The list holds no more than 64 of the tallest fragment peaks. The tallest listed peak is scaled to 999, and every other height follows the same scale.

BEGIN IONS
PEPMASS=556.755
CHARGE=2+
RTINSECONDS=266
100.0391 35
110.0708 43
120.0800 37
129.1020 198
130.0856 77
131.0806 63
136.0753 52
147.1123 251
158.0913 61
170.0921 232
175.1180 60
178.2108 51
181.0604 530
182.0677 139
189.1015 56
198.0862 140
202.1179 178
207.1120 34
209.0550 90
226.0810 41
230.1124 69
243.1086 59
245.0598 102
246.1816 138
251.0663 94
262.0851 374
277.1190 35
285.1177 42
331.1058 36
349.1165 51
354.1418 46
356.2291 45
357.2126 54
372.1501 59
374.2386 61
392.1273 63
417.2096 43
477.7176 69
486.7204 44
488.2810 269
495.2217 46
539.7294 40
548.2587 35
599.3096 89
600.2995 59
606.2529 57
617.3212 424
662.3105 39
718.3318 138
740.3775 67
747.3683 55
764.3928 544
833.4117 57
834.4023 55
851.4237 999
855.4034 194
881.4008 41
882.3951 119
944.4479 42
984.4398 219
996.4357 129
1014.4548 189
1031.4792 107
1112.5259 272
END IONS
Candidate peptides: {"NM[Oxidation]SFENQVK": "high"}
PTMs: oxidation on M2
Chemical formula: C46H73N13O17S
Intensity explained: 54%
Bond coverage: 7 of 8
Order taken from the database: N1-M2
Peak identities: 120.0800 immonium F, 129.1020 y1-H2O+, 130.0856 y1-NH3+, 147.1123 y1+, 198.0862 b2-CH4SO+, 243.1086 NQ internal, 245.0598 b2-NH3+, 246.1816 y2+, 262.0851 b2+, 277.1190 FE internal, 285.1177 b3-CH4SO+, 331.1058 b3-H2O+, 349.1165 b3+, 354.1418 ENQ-H2O internal, 356.2291 y3-H2O+, 357.2126 y3-NH3+, 372.1501 ENQ internal, 374.2386 y3+, 417.2096 y7-H2O++, 488.2810 y4+, 599.3096 y5-H2O+, 600.2995 y5-NH3+, 617.3212 y5+, 747.3683 y6-NH3+, 764.3928 y6+, 833.4117 y7-H2O+, 834.4023 y7-NH3+, 851.4237 y7+

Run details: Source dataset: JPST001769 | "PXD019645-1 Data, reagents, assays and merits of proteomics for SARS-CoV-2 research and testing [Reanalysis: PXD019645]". Protease: trypsin. The instrument used was Orbitrap Fusion Lumos.